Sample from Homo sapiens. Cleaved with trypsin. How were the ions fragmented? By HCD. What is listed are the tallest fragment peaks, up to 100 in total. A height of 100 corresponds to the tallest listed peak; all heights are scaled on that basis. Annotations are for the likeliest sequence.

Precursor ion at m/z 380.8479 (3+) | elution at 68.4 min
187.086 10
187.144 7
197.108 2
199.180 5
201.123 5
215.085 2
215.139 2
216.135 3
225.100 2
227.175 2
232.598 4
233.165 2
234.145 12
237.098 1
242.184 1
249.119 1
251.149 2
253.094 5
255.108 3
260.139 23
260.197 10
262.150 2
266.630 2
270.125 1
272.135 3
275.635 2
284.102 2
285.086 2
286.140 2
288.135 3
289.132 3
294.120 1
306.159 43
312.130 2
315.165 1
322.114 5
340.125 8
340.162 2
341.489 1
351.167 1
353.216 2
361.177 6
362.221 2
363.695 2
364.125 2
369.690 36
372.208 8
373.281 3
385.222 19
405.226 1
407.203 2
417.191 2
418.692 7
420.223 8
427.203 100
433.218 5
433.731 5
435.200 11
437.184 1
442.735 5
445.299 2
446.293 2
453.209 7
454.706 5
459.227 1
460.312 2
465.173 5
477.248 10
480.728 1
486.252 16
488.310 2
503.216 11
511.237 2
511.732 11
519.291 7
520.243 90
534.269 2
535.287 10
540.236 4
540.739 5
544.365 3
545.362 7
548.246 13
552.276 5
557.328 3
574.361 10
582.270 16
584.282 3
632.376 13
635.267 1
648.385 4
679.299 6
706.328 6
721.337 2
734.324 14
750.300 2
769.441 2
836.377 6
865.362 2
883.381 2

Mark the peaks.
306.159 y2+; 435.200 y3+; 582.270 y4+; 369.690 y5++; 427.203 y6++; 520.243 y7++; 288.135 b2+; 706.328 b5+; 289.132 y2-NH3+; 417.191 y3-H2O+; 361.177 y5-NH3++; 836.377 y6-NH3+; 418.692 y6-NH3++; 511.237 y7-H2O++; 511.732 y7-NH3++; 270.125 b2-H2O+; 260.139 a2+; 272.135 internal-DR; 433.218 internal-RFQ[Deamidated]; 548.246 internal-DRFQ[Deamidated]

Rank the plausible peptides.
* TWDRFQ[Deamidated]MR: 0.99